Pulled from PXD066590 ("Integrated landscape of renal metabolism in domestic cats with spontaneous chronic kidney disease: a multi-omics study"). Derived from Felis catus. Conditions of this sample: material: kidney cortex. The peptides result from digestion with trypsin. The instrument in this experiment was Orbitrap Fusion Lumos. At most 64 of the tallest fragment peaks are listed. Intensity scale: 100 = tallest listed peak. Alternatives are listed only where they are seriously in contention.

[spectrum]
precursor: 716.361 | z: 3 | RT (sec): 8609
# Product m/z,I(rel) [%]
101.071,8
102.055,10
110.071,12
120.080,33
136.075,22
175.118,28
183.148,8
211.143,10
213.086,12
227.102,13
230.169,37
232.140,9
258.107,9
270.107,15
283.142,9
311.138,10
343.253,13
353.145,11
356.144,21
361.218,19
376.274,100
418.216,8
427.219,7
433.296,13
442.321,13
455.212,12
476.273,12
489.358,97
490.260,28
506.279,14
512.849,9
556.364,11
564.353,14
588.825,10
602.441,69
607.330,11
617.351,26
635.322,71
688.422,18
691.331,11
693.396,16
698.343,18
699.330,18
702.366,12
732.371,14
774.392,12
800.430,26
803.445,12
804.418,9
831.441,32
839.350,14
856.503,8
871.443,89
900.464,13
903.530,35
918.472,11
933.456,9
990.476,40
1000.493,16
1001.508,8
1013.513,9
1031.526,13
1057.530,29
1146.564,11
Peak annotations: 175.118 y1 | 232.140 y2 | 418.216 y3 | 691.331 y5 | 804.418 y6 | 933.456 y7 | 990.476 y8 | 1146.564 y10 | 343.253 b1 | 442.321 b2 | 556.364 b3 | 800.430 b5 | 1057.530 b8 | 258.107 internal AEG | 102.055 immonium E | 230.169 intact tag
Peptide matches:
1. (+229.16)-LVNEDAEGVGEIC(+57.02)LWGR isolated at M+1 | 0.85
2. other | 0.15
Modifications: a TMT 6/10/11-plex tag on the N-terminus and carbamidomethylation on C13
Calculated monoisotopic mass: 2145.0727 Da
Matched intensity: 20%
Bond coverage: 13 of 16
Protein match: Long-chain-fatty-acid--CoA ligase ACSBG1 (ACSBG1, A0ABI7Z3X1)
Location: 575-591
Measured neutral mass: 2146.061 Da (M+1 peak)